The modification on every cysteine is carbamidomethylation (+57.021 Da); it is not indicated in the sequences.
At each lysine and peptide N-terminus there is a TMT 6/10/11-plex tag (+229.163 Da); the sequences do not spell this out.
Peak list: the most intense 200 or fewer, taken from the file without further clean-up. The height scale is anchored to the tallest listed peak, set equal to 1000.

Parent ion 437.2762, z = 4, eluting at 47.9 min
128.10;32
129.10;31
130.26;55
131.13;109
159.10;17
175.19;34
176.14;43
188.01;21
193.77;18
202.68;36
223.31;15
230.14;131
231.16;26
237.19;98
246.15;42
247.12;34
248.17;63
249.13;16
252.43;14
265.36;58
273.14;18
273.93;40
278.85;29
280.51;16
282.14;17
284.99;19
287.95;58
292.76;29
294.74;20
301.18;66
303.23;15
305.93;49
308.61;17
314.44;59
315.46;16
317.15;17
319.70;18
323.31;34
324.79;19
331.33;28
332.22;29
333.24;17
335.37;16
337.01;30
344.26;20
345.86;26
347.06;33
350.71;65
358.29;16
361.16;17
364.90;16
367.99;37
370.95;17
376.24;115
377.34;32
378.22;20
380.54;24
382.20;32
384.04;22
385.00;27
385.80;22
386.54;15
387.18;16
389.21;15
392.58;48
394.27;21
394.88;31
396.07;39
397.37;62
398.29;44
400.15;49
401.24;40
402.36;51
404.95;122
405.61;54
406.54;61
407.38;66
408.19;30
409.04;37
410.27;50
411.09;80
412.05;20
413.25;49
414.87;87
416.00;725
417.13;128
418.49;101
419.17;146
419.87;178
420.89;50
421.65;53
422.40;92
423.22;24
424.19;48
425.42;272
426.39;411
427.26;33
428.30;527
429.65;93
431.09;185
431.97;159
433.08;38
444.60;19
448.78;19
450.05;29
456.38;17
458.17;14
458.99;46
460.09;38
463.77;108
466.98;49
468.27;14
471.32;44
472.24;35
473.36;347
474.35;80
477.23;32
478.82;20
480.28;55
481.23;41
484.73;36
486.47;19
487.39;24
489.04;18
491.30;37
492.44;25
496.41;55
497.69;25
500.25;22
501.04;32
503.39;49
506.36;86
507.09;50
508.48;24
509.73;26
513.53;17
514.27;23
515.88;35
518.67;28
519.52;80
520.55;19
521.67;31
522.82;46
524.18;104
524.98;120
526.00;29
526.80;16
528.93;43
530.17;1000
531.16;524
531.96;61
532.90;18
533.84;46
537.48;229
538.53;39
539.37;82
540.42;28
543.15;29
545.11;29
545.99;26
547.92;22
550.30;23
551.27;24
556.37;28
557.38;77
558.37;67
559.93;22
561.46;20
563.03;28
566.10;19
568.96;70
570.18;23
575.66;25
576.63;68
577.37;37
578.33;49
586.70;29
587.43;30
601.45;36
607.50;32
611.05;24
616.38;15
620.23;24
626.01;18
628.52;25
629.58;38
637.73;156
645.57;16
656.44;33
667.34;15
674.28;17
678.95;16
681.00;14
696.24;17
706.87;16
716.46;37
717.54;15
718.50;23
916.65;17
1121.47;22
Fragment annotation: y1 +K 376.24 | y3²⁺ +KP 416.00 | y5²⁺ +NE 537.48 | b2²⁺ or y2²⁺ 237.19 | y7³⁺ or b7³⁺ 425.42 | y2 or b2 473.36 | y7²⁺ or b7²⁺ 637.73 | y1 iso1 377.34
Assignment: RSTVNEKPK
Certainty: fairly confident
Error: -0.6 ppm; Share of listed intensity explained: 16%; Bonds covered: 3 of 8; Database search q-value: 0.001; Organism: Homo sapiens; Measured neutral mass: 1745.076 Da

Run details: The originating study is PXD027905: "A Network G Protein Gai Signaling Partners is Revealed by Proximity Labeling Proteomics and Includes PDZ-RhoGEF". organism=Homo sapiens. Digestion enzyme: trypsin. Peptides were fragmented with CID and the spectra were recorded on Orbitrap Fusion. MS2 resolution: low (0.5 m/z tolerance).